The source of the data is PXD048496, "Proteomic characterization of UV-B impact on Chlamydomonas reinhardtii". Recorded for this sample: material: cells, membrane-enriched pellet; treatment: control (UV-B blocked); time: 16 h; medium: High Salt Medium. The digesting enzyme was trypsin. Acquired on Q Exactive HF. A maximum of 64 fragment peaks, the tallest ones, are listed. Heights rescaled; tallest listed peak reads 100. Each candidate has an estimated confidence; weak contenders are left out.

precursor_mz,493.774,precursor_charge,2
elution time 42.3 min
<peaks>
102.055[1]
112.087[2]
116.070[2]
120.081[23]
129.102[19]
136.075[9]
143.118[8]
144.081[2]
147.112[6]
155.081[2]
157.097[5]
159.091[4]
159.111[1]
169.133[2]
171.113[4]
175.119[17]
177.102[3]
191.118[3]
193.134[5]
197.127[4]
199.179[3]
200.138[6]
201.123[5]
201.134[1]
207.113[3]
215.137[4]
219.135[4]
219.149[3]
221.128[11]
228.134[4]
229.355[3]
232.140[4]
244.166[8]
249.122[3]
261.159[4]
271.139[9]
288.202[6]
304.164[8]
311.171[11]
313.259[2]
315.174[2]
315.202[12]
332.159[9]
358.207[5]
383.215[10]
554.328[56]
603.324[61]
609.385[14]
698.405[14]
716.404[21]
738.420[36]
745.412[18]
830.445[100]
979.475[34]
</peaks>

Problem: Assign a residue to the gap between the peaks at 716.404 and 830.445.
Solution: The separation is 114.041, consistent with asparagine (N) at residue mass 114.043.

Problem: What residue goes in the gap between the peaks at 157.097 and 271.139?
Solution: The interval measures 114.042 and matches asparagine (N), residue mass 114.043.

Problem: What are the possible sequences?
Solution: GVNILWER, very high, 98%

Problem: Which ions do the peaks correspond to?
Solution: 102.055 -> immonium E; 112.087 -> immonium R-NH3; 129.102 -> a2+; 157.097 -> b2+; 159.091 -> immonium W; 175.119 -> y1+; 200.138 -> internal-NI-CO; 228.134 -> internal-NI; 271.139 -> b3+; 304.164 -> y2+; 603.324 -> y4+; 698.405 -> y5-H2O+; 716.404 -> y5+; 830.445 -> y6+